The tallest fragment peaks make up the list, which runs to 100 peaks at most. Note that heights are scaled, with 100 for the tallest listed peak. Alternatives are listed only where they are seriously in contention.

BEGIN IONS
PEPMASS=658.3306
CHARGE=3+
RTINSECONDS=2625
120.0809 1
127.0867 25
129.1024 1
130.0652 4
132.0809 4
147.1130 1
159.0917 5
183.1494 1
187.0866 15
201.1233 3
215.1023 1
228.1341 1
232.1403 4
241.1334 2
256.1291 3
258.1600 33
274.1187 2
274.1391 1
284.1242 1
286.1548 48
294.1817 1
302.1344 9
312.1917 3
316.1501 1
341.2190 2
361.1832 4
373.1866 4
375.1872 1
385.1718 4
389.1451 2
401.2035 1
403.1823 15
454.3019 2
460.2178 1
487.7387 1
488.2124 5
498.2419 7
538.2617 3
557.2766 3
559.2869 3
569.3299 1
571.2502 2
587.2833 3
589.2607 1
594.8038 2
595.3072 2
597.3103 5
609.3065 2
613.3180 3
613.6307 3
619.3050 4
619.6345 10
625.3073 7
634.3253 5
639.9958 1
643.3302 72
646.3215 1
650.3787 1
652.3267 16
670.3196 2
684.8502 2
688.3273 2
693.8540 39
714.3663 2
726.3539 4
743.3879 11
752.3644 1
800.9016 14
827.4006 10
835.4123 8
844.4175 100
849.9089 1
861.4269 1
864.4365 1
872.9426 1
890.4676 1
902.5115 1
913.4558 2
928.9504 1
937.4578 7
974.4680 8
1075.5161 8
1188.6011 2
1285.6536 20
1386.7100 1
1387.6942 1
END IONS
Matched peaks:
- 232.1403: y2 +GR
- 361.1832: y3 +E
- 498.2419: y4 +H
- 597.3103: y5 +V
- 726.3539: y6 +E
- 827.4006: y7 +T
- 974.4680: y8 +F
- 487.7387: y8^2
- 1075.5161: y9 +T
- 538.2617: y9^2
- 1188.6011: y10 +L
- 594.8038: y10^2
- 1285.6536: y11 +P
- 643.3302: y11^2
- 1386.7100: y12 +T
- 693.8540: y12^2
- 743.3879: y13^2 +V
- 800.9016: y14^2 +D
- 844.4175: y15^2 +S
- 937.4578: y16^2 +W
- 625.3073: y16^3
- 286.1548: b2 +VW
- 373.1866: b3 +S
- 488.2124: b4 +D
- 587.2833: b5 +V
- 688.3273: b6 +T
- 634.3253: y11-H2O^2
- 684.8502: y12-H2O^2
- 835.4123: y15-H2O^2
- 928.9504: y16-NH3^2
- 670.3196: b6-H2O
- 258.1600: a2
- 460.2178: a4
- 559.2869: a5
- 652.3267: precursor-H2O^3
- 201.1233: internal-VT
- 215.1023: internal-DV
- 274.1187: internal-WS
- 284.1242: internal-SDV-H2O
- 294.1817: internal-TPL-H2O
- 302.1344: internal-SDV
- 312.1917: internal-TPL
- 316.1501: internal-DVT
- 389.1451: internal-WSD
- 403.1823: internal-SDVT
- 120.0809: immonium F
- 159.0917: immonium W
- 595.3072: y10^2+i
Sequences that fit:
* VWSDVTPLTFTEVHEGR - 0.99
Elemental formula: C89H133N23O28
Intensity explained: 82%
Neutral mass: 1971.970 Da

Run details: Conditions of this sample: run type: standard. Fragmentation was done with HCD. The sample consists of synthetic peptides.